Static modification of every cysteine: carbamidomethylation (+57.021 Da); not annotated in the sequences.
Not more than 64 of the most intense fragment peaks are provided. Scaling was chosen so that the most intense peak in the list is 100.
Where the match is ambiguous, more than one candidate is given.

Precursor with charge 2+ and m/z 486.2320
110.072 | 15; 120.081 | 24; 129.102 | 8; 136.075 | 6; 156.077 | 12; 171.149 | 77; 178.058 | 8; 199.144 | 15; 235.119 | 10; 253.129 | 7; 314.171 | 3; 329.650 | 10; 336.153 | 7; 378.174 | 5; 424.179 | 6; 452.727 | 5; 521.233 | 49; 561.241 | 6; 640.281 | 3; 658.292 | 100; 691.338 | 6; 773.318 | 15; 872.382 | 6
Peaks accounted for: nothing assigned
Assignment: no peptide assigned
Neutral mass: 970.449 Da

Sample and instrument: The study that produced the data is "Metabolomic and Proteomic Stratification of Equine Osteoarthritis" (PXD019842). Biological source: Equus caballus. The sample: material: synovial fluid; extract: ProteoMiner depleted. The protease here was trypsin. Analysis was carried out on Q Exactive.